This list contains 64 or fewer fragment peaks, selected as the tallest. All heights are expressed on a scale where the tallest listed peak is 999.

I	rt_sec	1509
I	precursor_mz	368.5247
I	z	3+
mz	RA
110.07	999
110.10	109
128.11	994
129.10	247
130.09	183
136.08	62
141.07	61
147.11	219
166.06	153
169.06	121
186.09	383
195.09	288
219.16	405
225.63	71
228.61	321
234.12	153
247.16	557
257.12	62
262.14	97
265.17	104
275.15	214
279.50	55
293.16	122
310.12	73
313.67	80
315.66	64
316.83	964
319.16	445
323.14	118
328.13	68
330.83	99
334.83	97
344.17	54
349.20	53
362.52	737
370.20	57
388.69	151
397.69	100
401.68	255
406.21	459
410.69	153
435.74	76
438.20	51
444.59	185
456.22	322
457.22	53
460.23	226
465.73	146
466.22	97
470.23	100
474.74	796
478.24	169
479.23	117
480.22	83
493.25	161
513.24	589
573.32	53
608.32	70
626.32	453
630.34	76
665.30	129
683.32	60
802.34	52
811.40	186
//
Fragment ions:
147.11	y1
262.14	y2
319.16	y3
456.22	y4
228.61	y4++
513.24	y5
257.12	y5++
626.32	y6
313.67	y6++
811.40	y8
406.21	y8++
474.74	y9++
316.83	y9+++
293.16	b2
478.24	b4
479.23	b9++
129.10	y1-H2O
130.09	y1-NH3
608.32	y6-H2O
397.69	y8-NH3++
465.73	y9-H2O++
466.22	y9-NH3++
275.15	b2-H2O
460.23	b4-H2O
573.32	b5-H2O
630.34	b6-H2O
470.23	b9-H2O++
128.11	a1
265.17	a2
362.52	precursor-H2O+++
186.09	GQ internal
195.09	HG internal
310.12	HGD internal
323.14	HGQ internal
110.07	imm H
Match: [+42.0106]-LHGQLGHGDK
Chance of being right: 99%
Other possibilities: none
Chemical formula: C47H74N16O15; Mass error: +0.3 ppm; Bonds covered: 8 of 9; Organism: Homo sapiens; Observed mass: 1102.552 Da; Stretches of unproven order: G3-Q4

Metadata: The analysed material came from Homo sapiens. The digesting enzyme was trypsin. Acquired with HCD fragmentation.